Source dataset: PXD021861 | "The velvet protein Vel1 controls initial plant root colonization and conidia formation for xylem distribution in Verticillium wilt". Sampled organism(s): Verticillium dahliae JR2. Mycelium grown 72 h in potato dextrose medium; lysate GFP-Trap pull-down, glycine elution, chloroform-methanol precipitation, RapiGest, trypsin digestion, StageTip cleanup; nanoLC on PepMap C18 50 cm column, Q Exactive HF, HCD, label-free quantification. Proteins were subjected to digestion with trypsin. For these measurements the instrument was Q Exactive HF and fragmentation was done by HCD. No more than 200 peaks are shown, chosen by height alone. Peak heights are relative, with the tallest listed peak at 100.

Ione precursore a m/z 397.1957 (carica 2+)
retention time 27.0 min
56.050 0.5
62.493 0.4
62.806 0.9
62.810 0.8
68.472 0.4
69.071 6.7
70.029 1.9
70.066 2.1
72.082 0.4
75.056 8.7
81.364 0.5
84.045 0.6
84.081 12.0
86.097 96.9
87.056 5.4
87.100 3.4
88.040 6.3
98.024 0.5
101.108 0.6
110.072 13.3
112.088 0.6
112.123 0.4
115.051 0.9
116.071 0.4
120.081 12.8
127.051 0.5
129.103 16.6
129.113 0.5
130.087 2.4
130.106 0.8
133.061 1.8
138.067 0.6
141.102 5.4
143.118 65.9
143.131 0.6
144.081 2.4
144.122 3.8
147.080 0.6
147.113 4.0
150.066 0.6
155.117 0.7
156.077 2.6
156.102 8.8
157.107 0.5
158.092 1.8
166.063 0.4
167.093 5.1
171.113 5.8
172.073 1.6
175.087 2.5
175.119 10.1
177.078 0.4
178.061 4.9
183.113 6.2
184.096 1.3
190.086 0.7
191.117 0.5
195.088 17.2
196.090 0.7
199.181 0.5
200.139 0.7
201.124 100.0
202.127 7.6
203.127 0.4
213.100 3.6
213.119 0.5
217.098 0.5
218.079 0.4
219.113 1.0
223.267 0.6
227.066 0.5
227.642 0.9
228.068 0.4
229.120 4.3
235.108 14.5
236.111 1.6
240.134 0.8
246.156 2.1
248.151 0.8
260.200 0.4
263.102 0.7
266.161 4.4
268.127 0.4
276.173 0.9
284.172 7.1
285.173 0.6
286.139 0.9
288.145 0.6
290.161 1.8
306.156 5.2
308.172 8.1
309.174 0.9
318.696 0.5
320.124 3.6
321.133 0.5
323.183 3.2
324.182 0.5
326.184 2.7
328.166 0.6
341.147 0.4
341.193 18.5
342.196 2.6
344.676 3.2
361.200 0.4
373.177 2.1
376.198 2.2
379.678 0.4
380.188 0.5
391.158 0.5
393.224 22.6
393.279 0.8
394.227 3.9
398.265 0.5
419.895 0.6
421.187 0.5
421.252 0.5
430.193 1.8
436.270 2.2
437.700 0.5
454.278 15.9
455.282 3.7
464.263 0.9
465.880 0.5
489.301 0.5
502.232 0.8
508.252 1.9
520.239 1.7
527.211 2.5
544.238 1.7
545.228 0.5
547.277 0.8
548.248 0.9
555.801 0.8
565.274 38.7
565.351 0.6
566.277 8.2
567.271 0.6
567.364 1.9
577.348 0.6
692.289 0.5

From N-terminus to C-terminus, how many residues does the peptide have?
Peptide length = 7 residues.

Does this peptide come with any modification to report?
No.

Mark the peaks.
175.119 (y1) | 246.156 (y2) | 393.224 (y3) | 508.252 (y4) | 565.274 (y5) | 229.120 (b2) | 286.139 (b3) | 157.107 (y1-H2O) | 158.092 (y1-NH3) | 376.198 (y3-NH3) | 548.248 (y5-NH3) | 268.127 (b3-H2O) | 88.040 (a1) | 201.124 (a2) | 143.118 (int IG-CO) | 171.113 (int IG) | 191.117 (int FA-CO) | 219.113 (int FA) | 235.108 (int DF-CO) | 263.102 (int DF) | 320.124 (int GDF) | 86.097 (immonium L/I) | 112.088 (immonium R-NH3) | 120.081 (immonium F) | 129.113 (immonium R) | 87.100 (immonium L/I iso1) | 144.122 (int IG-CO iso1) | 202.127 (a2 iso1) | 236.111 (int DF-CO iso1) | 394.227 (y3 iso1) | 566.277 (y5 iso1)

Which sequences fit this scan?
DIGDFAR - near certain

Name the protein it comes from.
Aconitate hydratase, mitochondrial (VDGE_02332, A0A444RLH1), residues 322 to 328 (shared; other genes: 1).

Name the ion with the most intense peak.
m/z 201.124 is identified as a2, representing the first 2 residues (DI), charge 1+, minus CO.

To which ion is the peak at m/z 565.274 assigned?
Peak at m/z 565.274, assigned y5: the last 5 residues (GDFAR), charge 1+.